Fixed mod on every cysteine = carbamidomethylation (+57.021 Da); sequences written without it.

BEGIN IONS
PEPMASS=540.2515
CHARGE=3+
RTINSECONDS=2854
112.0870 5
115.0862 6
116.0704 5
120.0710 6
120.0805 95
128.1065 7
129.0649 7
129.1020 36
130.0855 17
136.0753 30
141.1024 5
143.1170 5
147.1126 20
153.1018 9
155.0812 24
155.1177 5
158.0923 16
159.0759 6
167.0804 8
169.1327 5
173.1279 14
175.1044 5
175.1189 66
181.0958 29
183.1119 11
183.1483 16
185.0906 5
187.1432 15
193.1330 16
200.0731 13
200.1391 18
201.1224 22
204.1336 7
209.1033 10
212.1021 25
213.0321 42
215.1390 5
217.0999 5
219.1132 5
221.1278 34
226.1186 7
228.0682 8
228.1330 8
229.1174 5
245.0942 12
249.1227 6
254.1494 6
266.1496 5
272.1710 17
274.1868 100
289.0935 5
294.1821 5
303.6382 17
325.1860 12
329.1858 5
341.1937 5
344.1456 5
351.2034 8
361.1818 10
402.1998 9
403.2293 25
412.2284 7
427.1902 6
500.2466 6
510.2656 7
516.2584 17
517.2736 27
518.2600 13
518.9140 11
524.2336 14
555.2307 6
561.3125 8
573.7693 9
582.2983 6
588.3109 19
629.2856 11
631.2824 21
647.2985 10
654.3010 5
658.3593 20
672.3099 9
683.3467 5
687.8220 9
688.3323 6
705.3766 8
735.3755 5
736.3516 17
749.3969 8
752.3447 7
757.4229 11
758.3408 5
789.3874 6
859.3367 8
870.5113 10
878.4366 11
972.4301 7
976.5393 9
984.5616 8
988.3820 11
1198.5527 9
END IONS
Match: M[Oxidation]PLDDLDREDEVR
Chance of being right: 0.99
Theoretical neutral mass: 1617.7305 Da
Bond coverage: 11 of 12
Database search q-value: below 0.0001
Source protein: Nuclear pore complex protein Nup107 (NUP107, P57740)
Residues: 333-345
Protein's organism: Homo sapiens
Neutral mass: 1617.733 Da
Matched peaks: Imm-R-NH3 (112.0870), y1-NH3 (158.0923), y1 (175.1189), b2-CH4SO (181.0958), a2 (217.0999), b2 (245.0942), y2 (274.1868), b3-CH4SO (294.1821), internal LDD (344.1456), y6++ (402.1998), y3 (403.2293), y4-H2O (500.2466), y8++ (516.2584), y4 (518.2600), prec-CH4SO+++ (518.9140), b5-CH4SO (524.2336), y9++ (573.7693), y5-H2O (629.2856), y10++ (631.2824), y5 (647.2985), y11++ (687.8220), y12++ (736.3516), b7-CH4SO (752.3447), b8 (972.4301)

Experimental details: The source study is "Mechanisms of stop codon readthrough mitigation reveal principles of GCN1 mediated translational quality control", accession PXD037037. Species in the dataset: Caenorhabditis elegans and Homo sapiens. Digest: trypsin. Data were collected with HCD fragmentation on Q Exactive HF.